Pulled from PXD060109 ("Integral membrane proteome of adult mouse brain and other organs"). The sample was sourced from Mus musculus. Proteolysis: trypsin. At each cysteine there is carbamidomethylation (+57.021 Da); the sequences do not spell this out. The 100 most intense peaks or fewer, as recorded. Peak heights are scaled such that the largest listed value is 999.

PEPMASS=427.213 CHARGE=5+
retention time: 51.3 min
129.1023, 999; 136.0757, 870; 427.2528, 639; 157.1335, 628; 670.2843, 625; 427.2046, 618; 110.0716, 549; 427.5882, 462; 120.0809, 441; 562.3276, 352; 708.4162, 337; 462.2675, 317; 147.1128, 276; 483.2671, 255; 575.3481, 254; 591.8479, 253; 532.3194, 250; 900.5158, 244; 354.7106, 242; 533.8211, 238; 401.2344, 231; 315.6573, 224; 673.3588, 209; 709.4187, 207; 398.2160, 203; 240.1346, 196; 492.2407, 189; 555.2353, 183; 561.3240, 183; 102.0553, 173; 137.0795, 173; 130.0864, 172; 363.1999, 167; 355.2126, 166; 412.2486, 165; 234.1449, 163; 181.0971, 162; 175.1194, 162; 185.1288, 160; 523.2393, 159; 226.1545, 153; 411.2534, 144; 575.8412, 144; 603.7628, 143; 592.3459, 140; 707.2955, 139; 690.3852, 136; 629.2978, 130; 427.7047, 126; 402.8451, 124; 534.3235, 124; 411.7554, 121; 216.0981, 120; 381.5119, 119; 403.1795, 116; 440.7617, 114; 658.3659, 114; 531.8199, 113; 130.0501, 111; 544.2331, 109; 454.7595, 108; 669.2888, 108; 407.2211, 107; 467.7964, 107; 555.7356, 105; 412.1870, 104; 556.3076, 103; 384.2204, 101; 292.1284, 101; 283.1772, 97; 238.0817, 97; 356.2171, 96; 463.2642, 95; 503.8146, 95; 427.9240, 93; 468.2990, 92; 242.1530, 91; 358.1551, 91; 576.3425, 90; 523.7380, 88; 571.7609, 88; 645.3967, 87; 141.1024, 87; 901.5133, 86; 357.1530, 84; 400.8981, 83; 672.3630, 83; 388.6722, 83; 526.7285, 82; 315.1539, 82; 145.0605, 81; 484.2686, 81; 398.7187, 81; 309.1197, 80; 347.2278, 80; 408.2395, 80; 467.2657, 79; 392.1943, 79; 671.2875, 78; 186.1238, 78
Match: EKPAIHHIPGFEM(ox)HETSR [secure, 99%]
Modified residues: oxidation on M13
Formula: C93H142N28O28S
Backbone bonds with an ion: 9 of 17
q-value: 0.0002
Protein: Dysferlin (Dysf, Q9ESD7)
Observed mass: 2131.029 Da
Fragment matches:
* 102.0553 = a1
* 110.0716 = Imm-H
* 120.0809 = Imm-F
* 175.1194 = y1
* 240.1346 = b2-H2O
* 315.1539 = y5 2+
* 363.1999 = y3
* 388.6722 = y6 2+
* 398.2160 = b7-H2O 2+
* 398.7187 = b7-H2O 2+ M+1
* 402.8451 = y10 3+
* 403.1795 = y10 3+ M+1
* 407.2211 = b7 2+
* 454.7595 = b8-H2O 2+
* 492.2407 = y4
* 523.2393 = y9-CH4SO 2+
* 523.7380 = y9-CH4SO 2+ M+1
* 526.7285 = y8 2+
* 555.2353 = y9 2+
* 555.7356 = y9 2+ M+1
* 571.7609 = y10-CH4SO 2+
* 603.7628 = y10 2+
* 629.2978 = y5
* 658.3659 = b6-H2O